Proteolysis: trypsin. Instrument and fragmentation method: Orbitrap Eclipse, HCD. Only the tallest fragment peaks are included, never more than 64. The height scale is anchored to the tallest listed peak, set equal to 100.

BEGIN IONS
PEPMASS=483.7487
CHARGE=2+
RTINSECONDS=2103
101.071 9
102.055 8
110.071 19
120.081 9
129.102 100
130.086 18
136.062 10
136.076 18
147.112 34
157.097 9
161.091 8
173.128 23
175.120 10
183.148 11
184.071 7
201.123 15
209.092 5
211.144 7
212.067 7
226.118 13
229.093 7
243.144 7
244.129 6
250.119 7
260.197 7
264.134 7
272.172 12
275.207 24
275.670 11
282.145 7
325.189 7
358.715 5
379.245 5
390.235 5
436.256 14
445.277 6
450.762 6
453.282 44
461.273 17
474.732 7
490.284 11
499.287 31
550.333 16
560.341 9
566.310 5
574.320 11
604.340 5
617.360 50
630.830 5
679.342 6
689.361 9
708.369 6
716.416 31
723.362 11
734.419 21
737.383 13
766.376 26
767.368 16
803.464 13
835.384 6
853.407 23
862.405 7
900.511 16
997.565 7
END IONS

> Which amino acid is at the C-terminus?
Lysine (K)

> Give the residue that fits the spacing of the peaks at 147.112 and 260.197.
Taking the difference yields 113.085, in agreement with leucine or isoleucine (L/I), residue mass 113.084.

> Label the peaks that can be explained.
| m/z | ion |
|---|---|
| 129.102 | y1-H2O |
| 130.086 | y1-NH3 |
| 147.112 | y1 |
| 173.128 | a2 |
| 201.123 | b2 |
| 260.197 | y2 |
| 461.273 | y4 |
| 679.342 | y6 |
| 766.376 | y7 |
| 853.407 | y8 |

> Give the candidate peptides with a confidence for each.
#1 LSSSMNSIK: 99%
Looks chimeric with: KNPLPPSVGVADKK/3 at m/z 483.95, with b2 243.144, y2 275.207, y3 390.235, b4 453.282, b5 550.333, y5 560.341, y6 617.360, b7 734.419, y8 803.464, y9 900.511, y10 997.565